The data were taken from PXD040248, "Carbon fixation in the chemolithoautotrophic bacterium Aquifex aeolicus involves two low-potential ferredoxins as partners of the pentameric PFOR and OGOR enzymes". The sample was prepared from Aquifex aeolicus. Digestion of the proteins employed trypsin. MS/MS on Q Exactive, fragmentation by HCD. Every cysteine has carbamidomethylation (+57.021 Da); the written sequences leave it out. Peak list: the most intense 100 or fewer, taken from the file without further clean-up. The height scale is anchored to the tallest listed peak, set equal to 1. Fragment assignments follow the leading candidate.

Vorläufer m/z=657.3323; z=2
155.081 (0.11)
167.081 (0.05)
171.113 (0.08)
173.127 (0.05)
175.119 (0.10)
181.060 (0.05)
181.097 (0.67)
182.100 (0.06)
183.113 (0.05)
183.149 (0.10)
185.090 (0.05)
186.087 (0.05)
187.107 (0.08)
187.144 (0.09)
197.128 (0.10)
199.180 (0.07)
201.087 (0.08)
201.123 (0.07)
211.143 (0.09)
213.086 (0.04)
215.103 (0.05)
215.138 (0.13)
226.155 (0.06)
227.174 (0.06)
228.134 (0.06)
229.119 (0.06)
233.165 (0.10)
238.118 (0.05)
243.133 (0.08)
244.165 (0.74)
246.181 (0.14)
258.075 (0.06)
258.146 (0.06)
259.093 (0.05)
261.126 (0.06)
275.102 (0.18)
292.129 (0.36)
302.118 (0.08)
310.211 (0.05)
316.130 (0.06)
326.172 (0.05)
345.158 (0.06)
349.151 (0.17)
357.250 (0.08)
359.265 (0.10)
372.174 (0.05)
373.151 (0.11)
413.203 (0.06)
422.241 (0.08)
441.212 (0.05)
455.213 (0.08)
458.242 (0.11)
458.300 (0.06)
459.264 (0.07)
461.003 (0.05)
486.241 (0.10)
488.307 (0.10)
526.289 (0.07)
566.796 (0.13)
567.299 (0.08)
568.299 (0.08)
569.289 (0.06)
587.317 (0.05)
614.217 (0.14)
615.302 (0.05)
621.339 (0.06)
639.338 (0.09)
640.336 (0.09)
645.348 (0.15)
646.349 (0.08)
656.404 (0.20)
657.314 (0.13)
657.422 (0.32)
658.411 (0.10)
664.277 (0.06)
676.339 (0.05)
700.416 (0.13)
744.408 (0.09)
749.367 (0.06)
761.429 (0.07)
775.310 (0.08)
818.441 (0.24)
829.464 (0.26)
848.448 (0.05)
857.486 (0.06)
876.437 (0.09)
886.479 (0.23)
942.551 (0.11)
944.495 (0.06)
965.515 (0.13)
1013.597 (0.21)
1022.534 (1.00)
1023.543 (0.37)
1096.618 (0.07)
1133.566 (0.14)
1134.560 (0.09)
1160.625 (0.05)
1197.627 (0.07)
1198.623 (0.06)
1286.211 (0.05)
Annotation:
y9	1022.53
y9 isotope	1023.54
b2	292.13
y7	818.44
b2-NH3	275.10
b3	349.15
y10-NH3	1133.57
y2	246.18
y10-H2O++	566.80
y8	965.52
y4	488.31
y3	359.27
y10-NH3 isotope	1134.56
y6-NH3	744.41
y10-H2O++ isotope	567.30
y6	761.43
Peptide: YQGFGCLELVK
Confidence in the match: confident
Mods: only the fixed ones; Elemental formula: C60H92N14O17S; Monoisotopic mass: 1312.6486 Da; Mass error: +1.1 ppm; Intensity explained: 29%; Cleavages seen: 7 of 10; Order not shown by the fragments: Y1-Q2, C6-L7, V10-K11